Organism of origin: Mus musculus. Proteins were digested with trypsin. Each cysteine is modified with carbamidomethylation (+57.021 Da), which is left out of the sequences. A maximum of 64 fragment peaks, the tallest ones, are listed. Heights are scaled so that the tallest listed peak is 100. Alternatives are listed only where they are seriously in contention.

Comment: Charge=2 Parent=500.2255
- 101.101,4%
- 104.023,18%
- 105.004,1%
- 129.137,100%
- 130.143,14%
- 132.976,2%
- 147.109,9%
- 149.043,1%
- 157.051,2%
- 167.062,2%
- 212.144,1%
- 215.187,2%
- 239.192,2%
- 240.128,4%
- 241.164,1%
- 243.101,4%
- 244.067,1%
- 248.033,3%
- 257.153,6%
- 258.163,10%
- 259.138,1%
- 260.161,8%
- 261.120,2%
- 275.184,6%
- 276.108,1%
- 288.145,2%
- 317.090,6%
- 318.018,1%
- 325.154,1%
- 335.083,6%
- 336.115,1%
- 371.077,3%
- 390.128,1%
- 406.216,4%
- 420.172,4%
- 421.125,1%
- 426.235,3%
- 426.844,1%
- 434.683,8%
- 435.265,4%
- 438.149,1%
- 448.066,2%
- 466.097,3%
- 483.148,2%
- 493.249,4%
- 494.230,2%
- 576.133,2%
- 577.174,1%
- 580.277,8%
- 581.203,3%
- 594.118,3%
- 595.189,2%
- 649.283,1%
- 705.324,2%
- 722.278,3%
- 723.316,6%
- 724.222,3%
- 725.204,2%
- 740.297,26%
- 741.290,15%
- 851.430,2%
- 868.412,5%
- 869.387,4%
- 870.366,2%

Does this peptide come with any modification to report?
Nope.

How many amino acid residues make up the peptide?
The peptide is 8 residues long.

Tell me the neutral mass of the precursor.
Evaluating 2 × (m/z − 1.00728) gives 998.436 Da.

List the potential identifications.
1. MKCSSMQK, 99%

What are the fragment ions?
147.109 y1; 406.216 y3; 420.172 b3; 493.249 y4; 580.277 y5; 722.278 y6-H2O; 740.297 y6; 741.290 y6 isotope; 868.412 y7

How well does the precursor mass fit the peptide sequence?
The error is +1.7 ppm, given a calculated m/z of 500.2246.

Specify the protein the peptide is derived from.
Albumin (Alb, P07724), residues 222 to 229.

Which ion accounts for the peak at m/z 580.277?
At m/z 580.277: y5, corresponding to the last 5 residues (SSMQK), charge 1+.